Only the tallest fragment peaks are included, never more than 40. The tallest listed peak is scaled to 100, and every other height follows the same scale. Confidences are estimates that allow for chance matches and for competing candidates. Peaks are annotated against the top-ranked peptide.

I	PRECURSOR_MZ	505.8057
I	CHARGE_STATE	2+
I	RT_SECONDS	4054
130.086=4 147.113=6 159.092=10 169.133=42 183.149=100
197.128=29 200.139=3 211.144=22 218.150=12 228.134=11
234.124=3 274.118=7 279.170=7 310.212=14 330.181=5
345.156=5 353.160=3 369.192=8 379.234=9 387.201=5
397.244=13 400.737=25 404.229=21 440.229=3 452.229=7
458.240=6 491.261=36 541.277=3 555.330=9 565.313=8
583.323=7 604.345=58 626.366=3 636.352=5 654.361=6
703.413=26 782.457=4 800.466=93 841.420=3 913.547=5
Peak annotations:
130.086  y1-NH3
147.113  y1
159.092  W immonium
169.133  internal-PV-CO
183.149  a2
197.128  internal-PV
200.139  y2-H2O
211.144  b2
218.150  y2
274.118  internal-SW
310.212  internal-LPV
345.156  internal-SWA
387.201  y3-NH3
397.244  internal-PVIS
400.737  y7++
404.229  y3
458.240  internal-ISWA
491.261  y4
583.323  internal-PVISW
604.345  y5
654.361  internal-PVISWA
703.413  y6
782.457  y7-H2O
800.466  y7
913.547  y8
Sequence: PLPVISWAK, probability 0.99
Monoisotopic mass: 1009.5961 Da
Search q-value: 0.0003
Protein's organism: Mus musculus
Residues whose order the peaks leave open: none

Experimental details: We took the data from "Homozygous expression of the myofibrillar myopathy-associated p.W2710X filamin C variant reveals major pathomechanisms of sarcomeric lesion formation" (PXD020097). Source species: Mus musculus. Experimental condition: material: soleus muscle fiber sarcoplasm, laser-microdissected; extract: tryptic digest. The proteins were cleaved with trypsin. Note that the instrument was Q Exactive.